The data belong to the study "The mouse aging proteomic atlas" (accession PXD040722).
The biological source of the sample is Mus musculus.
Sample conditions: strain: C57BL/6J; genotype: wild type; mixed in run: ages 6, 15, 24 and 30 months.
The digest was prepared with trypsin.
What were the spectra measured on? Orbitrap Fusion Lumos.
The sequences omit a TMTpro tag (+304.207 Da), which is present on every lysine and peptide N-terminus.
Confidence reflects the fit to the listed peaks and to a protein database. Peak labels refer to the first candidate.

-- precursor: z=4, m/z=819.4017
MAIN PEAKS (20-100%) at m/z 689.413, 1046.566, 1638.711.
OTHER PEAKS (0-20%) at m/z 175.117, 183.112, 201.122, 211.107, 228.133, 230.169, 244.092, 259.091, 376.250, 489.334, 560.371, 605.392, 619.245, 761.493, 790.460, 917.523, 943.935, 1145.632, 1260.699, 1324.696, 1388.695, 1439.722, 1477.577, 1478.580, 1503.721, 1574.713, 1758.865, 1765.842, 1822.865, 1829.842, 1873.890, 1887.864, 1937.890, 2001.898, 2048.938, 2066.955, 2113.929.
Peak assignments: 605.392 -> y3 +PGK, 761.493 -> y4 +R, 1503.721 -> y10, 1829.842 -> y13 +PND, 943.935 -> y14++ +G, 2001.898 -> y15 +D, 376.250 -> b1 +A, 489.334 -> b2 +L, 560.371 -> b3 +A, 689.413 -> b4 +E, 917.523 -> b6 +EV, 1046.566 -> b7 +E, 1145.632 -> b8 +V, 1324.696 -> y9-CH4SO, 1439.722 -> y10-CH4SO, 1765.842 -> y13-CH4SO, 1822.865 -> y14-CH4SO, 1937.890 -> y15-CH4SO
Interpretation: ALAEEVEVQDGPNDDGEM[Oxidation]FM[Oxidation]RPGK
P(correct): 99%
Elemental formula: C126[13C]14H222N32[15N]4O49S2
Calculated mass: 3273.5779 Da
Error: -0.1 ppm
Bonds covered: 13 of 23
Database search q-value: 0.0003
Protein match: Cytochrome c1, heme protein, mitochondrial (Cyc1, Q9D0M3)
Residues: 147-170